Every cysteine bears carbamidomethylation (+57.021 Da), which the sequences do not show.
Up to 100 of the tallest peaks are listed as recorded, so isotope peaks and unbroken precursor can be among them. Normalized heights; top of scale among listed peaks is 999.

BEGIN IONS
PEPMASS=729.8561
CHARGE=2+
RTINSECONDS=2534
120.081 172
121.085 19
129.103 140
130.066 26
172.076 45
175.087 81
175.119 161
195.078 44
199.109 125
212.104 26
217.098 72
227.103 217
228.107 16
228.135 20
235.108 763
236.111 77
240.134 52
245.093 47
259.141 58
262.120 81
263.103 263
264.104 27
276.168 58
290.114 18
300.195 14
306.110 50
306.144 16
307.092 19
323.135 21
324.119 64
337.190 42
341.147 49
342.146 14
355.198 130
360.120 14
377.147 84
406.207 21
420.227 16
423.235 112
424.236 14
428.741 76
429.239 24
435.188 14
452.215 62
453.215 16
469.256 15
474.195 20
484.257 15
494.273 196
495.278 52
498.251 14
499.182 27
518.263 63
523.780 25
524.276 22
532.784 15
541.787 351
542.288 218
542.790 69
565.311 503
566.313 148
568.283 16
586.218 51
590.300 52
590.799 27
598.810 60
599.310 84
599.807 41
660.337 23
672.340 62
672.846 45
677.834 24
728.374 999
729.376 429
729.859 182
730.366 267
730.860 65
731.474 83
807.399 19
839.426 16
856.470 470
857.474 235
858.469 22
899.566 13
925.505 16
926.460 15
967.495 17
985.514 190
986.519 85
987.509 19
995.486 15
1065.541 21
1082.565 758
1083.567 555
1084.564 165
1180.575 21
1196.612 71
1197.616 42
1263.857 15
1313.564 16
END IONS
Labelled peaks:
ion	m/z
immonium F	120.081
immonium F M+1	121.085
y1	175.119
internal-PE-CO	199.109
internal-NP	212.104
internal-PE	227.103
internal-PE M+1	228.107
a2	235.108
a2 M+1	236.111
b2-H2O	245.093
y2-NH3	259.141
internal-FN	262.120
b2	263.103
b2 M+1	264.104
y2	276.168
internal-YAA	306.144
internal-NPE-H2O	323.135
internal-PEK-H2O	337.190
internal-NPE	341.147
internal-PEK	355.198
b3-NH3	360.120
b3	377.147
y3-NH3	406.207
y7-NH3++	420.227
y3	423.235
y3 M+1	424.236
y7++	428.741
y7++ M+1	429.239
internal-YAAF	453.215
b4	474.195
y8-H2O++	484.257
y4	494.273
y4 M+1	495.278
internal-PEKY	518.263
y9-H2O++	532.784
y9++	541.787
y9++ M+1	542.288
y9++ M+2	542.790
y5	565.311
y5 M+1	566.313
b5-NH3	586.218
y10-NH3++	590.300
y10-NH3++ M+1	590.799
y10++	598.810
y10++ M+1	599.310
y10++ M+2	599.807
internal-PEKYAA	660.337
y11++	672.340
y11++ M+1	672.846
prec++	729.859
prec++ M+1	730.366
y7	856.470
y7 M+1	857.474
y8-H2O	967.495
y8	985.514
y8 M+1	986.519
y9-NH3	1065.541
y9	1082.565
y9 M+1	1083.567
y9 M+2	1084.564
y10	1196.612
y10 M+1	1197.616
First choice: DFNPEKYAAFTR
Certainty: secure
Mods: none | Chemical formula: C67H95N17O20 | Monoisotopic mass: 1457.6939 Da | Error: +2.5 ppm | Intensity explained: 75% | Precursor neutral mass: 1457.698 Da | Order not shown by the fragments: K6-Y7

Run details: Organism(s): Homo sapiens. Digestion protease: trypsin. MS2 fragmentation method: HCD.